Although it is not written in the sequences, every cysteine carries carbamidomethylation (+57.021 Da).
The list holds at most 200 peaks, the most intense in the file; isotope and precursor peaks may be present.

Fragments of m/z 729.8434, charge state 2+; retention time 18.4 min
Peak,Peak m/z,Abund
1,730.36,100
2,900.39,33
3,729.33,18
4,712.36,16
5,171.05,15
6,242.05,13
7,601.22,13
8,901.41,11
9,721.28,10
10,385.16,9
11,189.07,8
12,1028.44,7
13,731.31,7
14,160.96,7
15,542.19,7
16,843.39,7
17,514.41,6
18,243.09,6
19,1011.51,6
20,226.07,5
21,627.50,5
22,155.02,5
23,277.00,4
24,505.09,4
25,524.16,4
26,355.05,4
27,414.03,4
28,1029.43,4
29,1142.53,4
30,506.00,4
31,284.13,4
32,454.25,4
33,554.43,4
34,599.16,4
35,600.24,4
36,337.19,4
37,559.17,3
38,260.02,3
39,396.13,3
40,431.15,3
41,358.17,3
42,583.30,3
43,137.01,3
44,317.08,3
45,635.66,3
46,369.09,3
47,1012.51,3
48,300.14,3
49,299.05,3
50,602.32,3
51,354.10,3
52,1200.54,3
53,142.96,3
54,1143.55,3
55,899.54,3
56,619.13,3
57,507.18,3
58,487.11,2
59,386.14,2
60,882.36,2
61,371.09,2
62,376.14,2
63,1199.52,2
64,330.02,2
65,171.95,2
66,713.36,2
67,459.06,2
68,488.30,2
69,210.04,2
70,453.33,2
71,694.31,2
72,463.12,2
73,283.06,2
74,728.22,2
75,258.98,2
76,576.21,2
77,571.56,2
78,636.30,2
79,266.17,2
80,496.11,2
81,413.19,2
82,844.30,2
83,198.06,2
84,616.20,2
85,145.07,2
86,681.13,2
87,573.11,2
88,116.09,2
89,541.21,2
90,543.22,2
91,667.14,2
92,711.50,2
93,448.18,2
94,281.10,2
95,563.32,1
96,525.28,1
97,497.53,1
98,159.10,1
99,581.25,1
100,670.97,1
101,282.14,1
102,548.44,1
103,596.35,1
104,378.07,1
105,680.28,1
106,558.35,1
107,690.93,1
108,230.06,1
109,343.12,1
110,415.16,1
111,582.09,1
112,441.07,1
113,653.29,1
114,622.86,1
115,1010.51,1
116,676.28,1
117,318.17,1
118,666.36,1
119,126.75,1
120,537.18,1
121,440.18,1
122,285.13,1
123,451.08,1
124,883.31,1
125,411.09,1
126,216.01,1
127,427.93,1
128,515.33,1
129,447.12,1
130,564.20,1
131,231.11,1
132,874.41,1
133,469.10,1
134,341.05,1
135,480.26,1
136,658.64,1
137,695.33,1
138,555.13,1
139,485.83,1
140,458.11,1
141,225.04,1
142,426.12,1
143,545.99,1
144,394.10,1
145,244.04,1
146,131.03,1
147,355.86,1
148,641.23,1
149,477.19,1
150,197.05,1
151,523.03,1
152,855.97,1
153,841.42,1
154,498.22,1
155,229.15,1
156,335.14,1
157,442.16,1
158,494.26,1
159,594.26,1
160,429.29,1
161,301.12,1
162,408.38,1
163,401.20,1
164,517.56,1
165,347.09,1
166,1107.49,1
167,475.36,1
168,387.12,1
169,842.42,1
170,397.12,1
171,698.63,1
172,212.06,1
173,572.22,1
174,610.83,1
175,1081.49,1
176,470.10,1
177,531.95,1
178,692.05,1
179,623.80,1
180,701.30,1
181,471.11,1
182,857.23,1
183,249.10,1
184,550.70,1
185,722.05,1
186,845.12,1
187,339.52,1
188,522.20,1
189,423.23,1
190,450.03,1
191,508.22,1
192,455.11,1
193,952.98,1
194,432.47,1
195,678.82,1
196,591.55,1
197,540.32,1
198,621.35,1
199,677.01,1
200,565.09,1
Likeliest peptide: TSAGNQGIESETEK(+8)
Match confidence: 0.99
Modifications: a heavy SILAC label on K14
Precursor error: -0.2 ppm
Intensity explained: 37%
Bonds covered: 10 of 13
From protein: Transcriptional regulatory protein SIN3 (SIN3, P22579)
Residues: 1474-1487
Protein's organism: Saccharomyces cerevisiae
Identified fragments: 137.01 -> y1-H2O, 155.02 -> y1, 160.96 -> a2, 171.05 -> b2-H2O, 189.07 -> b2, 242.05 -> b3-H2O, 260.02 -> b3, 266.17 -> y2-H2O, 284.13 -> y2, 299.05 -> b4-H2O, 317.08 -> b4, 385.16 -> y3, 386.14 -> y3 iso1, 414.03 -> b5-NH3, 415.16 -> b5-NH3 iso1, 431.15 -> b5, 541.21 -> b6-H2O, 542.19 -> b6-NH3, 543.22 -> b6-NH3 iso1, 559.17 -> b6, 583.30 -> y5-H2O, 599.16 -> b7-NH3, 601.22 -> y5, 602.32 -> y5 iso1, 616.20 -> b7, 712.36 -> b8-NH3 or y6-H2O, 721.28 -> precursor-H2O^2, 843.39 -> y7, 844.30 -> y7 iso1, 882.36 -> y8-H2O, 883.31 -> y8-H2O iso1, 900.39 -> y8, 901.41 -> y8 iso1, 1028.44 -> y9, 1029.43 -> y9 iso1, 1142.53 -> y10, 1143.55 -> y10 iso1, 1199.52 -> y11

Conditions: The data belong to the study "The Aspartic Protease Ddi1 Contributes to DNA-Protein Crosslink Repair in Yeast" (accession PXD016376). The sample analysed here came from Saccharomyces cerevisiae. Experimental condition: material: chromatin fraction. Protease: trypsin. Spectra were acquired by HCD fragmentation; the instrument was Orbitrap Fusion. Fragments were measured at unit resolution, so match them within 0.5 m/z.